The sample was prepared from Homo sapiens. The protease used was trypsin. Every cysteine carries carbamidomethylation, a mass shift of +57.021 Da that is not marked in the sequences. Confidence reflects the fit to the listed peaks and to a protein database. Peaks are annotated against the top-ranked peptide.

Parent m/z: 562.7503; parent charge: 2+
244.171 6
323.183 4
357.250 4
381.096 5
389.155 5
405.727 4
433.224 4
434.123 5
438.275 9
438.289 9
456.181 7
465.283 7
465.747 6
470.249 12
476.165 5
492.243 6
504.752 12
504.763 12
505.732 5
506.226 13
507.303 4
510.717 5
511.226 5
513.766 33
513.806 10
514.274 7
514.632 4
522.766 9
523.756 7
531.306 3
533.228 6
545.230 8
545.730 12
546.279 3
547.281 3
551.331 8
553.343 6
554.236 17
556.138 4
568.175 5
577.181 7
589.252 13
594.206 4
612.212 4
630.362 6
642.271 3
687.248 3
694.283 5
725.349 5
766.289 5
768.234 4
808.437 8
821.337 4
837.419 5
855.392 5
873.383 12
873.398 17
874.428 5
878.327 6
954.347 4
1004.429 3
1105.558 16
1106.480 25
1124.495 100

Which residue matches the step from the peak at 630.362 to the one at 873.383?
The two peaks differ by 243.021; this matches tyrosine (Y) with phosphorylation, residue mass 243.030.

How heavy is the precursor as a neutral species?
The calculation (m/z − 1.00728) × 2 returns 1123.486 Da.

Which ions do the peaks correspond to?
- y6, 630.362
- y7 +Y(ph), 873.383
- y8++ +H, 505.732
- b4, 594.206
- b7 +VGA, 821.337
- y7-H2O, 855.392
- b4-NH3, 577.181
- precursor-H3PO4++, 513.766
- precursor-NH3++, 554.236
- precursor, 1124.495

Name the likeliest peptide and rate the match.
NHY(ph)VVGAER - 0.99

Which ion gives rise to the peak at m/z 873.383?
It is y7 at m/z 873.383: the last 7 residues (YVVGAER), charge 1+.

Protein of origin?
Homeobox protein EMX1 (EMX1, Q04741), residues 214 to 222; it is shared, with other genes numbering 1.

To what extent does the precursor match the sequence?
Referenced to the computed m/z of 562.7479, the error is +4.3 ppm.

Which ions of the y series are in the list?
y6, y7 and y8.